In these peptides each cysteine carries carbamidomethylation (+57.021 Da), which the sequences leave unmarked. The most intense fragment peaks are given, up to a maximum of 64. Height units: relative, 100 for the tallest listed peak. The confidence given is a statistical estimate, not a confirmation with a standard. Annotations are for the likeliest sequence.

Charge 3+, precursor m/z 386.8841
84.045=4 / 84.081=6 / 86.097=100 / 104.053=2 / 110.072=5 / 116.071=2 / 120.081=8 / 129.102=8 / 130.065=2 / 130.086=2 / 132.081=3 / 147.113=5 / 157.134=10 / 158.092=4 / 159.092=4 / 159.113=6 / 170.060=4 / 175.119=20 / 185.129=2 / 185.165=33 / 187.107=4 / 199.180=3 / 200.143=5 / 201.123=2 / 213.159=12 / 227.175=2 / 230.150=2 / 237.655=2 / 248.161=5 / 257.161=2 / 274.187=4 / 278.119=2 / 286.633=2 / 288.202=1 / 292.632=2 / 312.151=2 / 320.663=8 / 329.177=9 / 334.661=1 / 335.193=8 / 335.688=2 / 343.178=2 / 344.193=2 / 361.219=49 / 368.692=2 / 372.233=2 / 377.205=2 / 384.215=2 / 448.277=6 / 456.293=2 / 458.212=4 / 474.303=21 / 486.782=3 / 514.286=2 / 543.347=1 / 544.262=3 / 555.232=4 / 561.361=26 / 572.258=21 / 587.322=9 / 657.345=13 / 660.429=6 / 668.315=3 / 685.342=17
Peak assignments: 86.10 is immonium L/I, 158.09 is y1-NH3, 159.09 is immonium W, 159.11 is internal-SV-CO, 175.12 is y1, 187.11 is internal-SV, 199.18 is internal-LL-CO, 201.12 is internal-LS, 227.18 is internal-LL, 237.66 is y4++, 257.16 is y2-NH3, 274.19 is y2, 278.12 is b4-NH3++, 286.63 is b4++, 334.66 is b5-NH3++, 343.18 is b5++, 344.19 is y3-NH3, 361.22 is y3, 456.29 is y4-H2O, 458.21 is b3, 474.30 is y4, 486.78 is y8++, 544.26 is a4, 555.23 is b4-NH3, 572.26 is b4, 657.35 is a5, 668.32 is b5-NH3, 685.34 is b5
Interpretation: WRDNLLSVR
Reliability: 99%
Mods: none | Formula: C51H83N17O14 | Calculated mass: 1157.6305 Da | Intensity explained: 59% | Bonds covered: 7 of 8 | Source protein: Eukaryotic translation initiation factor 3 subunit M (v1g192238, A7SPX9) | Position in protein: 359-367 | Residues whose order the peaks leave open: R2-D3

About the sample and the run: This one is from Nematostella vectensis. Enzyme: trypsin. The measurements used Q Exactive as the mass spectrometer and HCD for fragmentation.